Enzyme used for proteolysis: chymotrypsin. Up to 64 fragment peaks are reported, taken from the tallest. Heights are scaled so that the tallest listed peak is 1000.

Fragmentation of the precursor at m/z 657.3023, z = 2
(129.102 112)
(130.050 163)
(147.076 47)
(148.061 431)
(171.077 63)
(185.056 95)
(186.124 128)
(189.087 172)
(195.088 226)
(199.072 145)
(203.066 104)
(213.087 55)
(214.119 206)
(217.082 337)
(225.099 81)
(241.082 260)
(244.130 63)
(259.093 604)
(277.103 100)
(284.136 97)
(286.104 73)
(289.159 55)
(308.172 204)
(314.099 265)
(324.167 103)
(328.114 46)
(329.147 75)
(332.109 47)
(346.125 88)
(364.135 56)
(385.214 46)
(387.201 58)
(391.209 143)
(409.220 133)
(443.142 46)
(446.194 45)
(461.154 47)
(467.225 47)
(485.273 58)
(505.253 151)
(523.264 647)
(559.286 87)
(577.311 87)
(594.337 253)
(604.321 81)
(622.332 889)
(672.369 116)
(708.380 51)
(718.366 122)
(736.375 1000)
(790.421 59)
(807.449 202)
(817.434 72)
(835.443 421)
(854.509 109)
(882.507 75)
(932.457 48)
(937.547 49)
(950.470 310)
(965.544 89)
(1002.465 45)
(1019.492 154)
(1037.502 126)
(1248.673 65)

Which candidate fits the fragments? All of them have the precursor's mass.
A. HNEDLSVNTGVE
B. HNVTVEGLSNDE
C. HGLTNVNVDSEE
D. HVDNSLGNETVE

Selected: C, HGLTNVNVDSEE.

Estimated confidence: 99%
Peak labels:
y1-H2O 130.050
y1 148.061
DS-H2O internal 185.056
NV-CO internal 186.124
SE-CO internal 189.087
b2 195.088
SE-H2O internal 199.072
DS internal 203.066
NV internal 214.119
SE internal 217.082
y2-H2O 259.093
y2 277.103
b3 308.172
DSE-H2O internal 314.099
NVD internal 329.147
DSE internal 332.109
y3-H2O 346.125
y3 364.135
b4-H2O 391.209
b4 409.220
y4-H2O 461.154
b9-NH3^2 467.225
b5-H2O 505.253
b5 523.264
a6 594.337
b6-H2O 604.321
b6 622.332
a7 708.380
b7-H2O 718.366
b7 736.375
a8 807.449
b8-H2O 817.434
b8 835.443
b9-H2O 932.457
b9 950.470
b10-H2O 1019.492
b10 1037.502